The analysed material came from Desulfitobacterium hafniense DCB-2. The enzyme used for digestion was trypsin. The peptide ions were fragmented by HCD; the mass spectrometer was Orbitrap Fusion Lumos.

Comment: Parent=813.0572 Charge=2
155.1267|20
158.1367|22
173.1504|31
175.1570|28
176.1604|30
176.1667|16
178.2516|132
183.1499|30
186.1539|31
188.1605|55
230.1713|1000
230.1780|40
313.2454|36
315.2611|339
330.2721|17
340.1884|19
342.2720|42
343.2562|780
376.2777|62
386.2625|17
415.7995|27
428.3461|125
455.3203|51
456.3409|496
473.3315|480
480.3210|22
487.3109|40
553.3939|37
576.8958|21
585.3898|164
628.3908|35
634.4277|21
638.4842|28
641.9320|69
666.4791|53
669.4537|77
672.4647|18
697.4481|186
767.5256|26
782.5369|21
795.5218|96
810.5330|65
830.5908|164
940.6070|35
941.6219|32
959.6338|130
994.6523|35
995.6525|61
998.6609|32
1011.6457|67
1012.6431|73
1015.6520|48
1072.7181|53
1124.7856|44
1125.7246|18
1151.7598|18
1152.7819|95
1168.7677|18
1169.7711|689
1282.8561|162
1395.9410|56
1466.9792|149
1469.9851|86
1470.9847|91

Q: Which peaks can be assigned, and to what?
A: 230.17 = intact tag, 315.26 = a_1, 340.19 = internal PIE, 343.26 = b_1, 376.28 = y_1, 428.35 = a_2, 455.32 = y_2-H2O, 456.34 = b_2, 473.33 = y_2, 480.32 = y_4++, 487.31 = internal EK(+229.16), 553.39 = b_3, 576.90 = b_6++, 585.39 = y_6++, 638.48 = a_4, 641.93 = y_7++, 666.48 = b_4, 697.45 = internal PIEK(+229.16), 767.53 = a_5, 795.52 = b_5, 830.59 = y_3, 941.62 = y_4-H2O, 959.63 = y_4, 1072.72 = y_5, 1124.79 = a_6, 1151.76 = y_6-H2O, 1152.78 = b_6, 1169.77 = y_6, 1282.86 = y_7

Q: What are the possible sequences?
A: (+229.16)-LLPIEK(+229.16)PK(+229.16)
ID confidence: confident, 99%